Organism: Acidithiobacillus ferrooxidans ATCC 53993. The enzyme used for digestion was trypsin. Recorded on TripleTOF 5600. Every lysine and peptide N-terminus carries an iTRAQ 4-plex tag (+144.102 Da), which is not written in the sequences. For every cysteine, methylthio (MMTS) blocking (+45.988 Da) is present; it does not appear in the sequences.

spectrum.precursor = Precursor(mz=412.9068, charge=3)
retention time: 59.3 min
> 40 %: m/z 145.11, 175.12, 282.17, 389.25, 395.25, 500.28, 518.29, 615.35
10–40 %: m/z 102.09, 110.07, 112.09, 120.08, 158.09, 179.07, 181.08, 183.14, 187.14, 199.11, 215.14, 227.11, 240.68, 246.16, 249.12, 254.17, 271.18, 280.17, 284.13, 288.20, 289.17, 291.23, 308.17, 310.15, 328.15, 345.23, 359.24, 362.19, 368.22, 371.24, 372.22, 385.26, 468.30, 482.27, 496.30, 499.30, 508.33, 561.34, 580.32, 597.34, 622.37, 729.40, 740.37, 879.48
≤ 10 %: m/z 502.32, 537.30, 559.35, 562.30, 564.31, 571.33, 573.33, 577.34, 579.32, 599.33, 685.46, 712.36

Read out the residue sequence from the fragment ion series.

The precursor at m/z 412.9068, charge 3+, has a neutral mass of 1235.699 Da.

y-ion ladder, read starting at the C-terminus, from H2O plus a proton (19.018):
y1 175.12: +156.10 = R
y2 288.20: +113.08 = L/I
y3 389.25: +101.05 = T
y4 518.29: +129.04 = E
y5 615.35: +97.06 = P
y6 729.40: +114.05 = N
Beyond the last y ion, up to the whole peptide (MH+): 507.31 = an unread stretch

b ladder, starting at 1.007 for a proton, read from the N-terminus:
b1 282.17: +281.16 = H with the terminal +144.10
b2 395.25: +113.08 = L/I
b3 508.33: +113.08 = L/I
b4 622.37: +114.04 = N

The peptide in the match is HLINPETLR, at 1235.711 Da by calculation. Note that the steps do not separate L from I.

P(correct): 0.99
Ions assigned: 110.07: imm H | 158.09: y1-17 | 175.12: y1 | 254.17: a1 | 271.18: y2-17 | 282.17: b1 | 288.20: y2 | 328.15: internal PET | 371.24: y3-18 | 372.22: y3-17 | 389.25: y3 | 395.25: b2 | 500.28: y4-18 | 508.33: b3 | 518.29: y4 | 597.34: y5-18 | 615.35: y5 | 622.37: b4 | 712.36: y6-17 | 729.40: y6